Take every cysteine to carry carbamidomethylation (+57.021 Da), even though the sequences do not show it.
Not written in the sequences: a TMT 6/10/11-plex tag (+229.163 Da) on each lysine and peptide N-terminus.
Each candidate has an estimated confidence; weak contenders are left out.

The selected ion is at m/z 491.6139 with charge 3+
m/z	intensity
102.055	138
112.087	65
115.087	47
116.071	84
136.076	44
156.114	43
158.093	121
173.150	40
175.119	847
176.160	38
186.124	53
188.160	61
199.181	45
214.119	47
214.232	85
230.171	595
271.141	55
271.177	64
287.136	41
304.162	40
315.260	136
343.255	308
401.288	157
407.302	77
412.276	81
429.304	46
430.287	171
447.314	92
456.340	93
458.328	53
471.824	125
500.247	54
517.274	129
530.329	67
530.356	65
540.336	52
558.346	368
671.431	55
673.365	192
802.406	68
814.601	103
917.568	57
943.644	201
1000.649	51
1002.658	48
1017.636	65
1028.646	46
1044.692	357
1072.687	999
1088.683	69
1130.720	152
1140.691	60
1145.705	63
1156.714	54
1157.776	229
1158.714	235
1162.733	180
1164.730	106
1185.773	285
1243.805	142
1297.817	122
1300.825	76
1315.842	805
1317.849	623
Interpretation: LSQLEGVNVER
ID confidence: very high
Other candidates: none found
PTMs: only the fixed ones; Chemical formula: C60[13C]4H110N17[15N]O21; Monoisotopic mass: 1471.8197 Da; Backbone bonds with an ion: 8 of 10; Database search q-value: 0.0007; Protein match: Vacuolar protein sorting-associated protein 35 (VPS35, Q96QK1); Protein's organism: Homo sapiens
Annotated peaks:
102.055	138	Imm-E
112.087	65	Imm-R-NH3
115.087	47	?
116.071	84	?
136.076	44	?
156.114	43	?
158.093	121	y1-NH3
173.150	40	?
175.119	847	y1
176.160	38	?
186.124	53	?
188.160	61	?
199.181	45	?
214.119	47	?
214.232	85	?
230.171	595	tag ion
271.141	55	int(GVN)
271.177	64	?
287.136	41	y2-NH3
304.162	40	y2
315.260	136	a1
343.255	308	b1
401.288	157	?
407.302	77	?
412.276	81	b2-H2O
429.304	46	?
430.287	171	b2
447.314	92	?
456.340	93	?
458.328	53	?
471.824	125	?
500.247	54	y4-NH3
517.274	129	y4
530.329	67	?
530.356	65	a3
540.336	52	b3-H2O
558.346	368	b3
671.431	55	b4
673.365	192	y6
802.406	68	y7
814.601	103	?
917.568	57	?
943.644	201	?
1000.649	51	?
1002.658	48	?
1017.636	65	?
1028.646	46	?
1044.692	357	?
1072.687	999	?
1088.683	69	?
1130.720	152	?
1140.691	60	?
1145.705	63	?
1156.714	54	?
1157.776	229	?
1158.714	235	?
1162.733	180	?
1164.730	106	?
1185.773	285	?
1243.805	142	?
1297.817	122	?
1300.825	76	?
1315.842	805	?
1317.849	623	?

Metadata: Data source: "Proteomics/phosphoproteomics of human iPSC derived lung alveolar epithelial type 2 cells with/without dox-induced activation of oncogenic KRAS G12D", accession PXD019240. organism=Homo sapiens. Recorded for this sample: strain: iPSC line with NKX2-1 GFP and SFTPC tdTomato reporters; material: iPSC-derived alveolar epithelial type 2 cells; genotype: doxycycline-inducible KRAS G12D in AAVS1; extract: whole proteome; tmt mix: doxycycline vs vehicle. The proteins had been digested by trypsin. The instrument used was Q Exactive HF-X. Processing: isotope clusters collapsed and converted to charge 1; other peaks left as measured.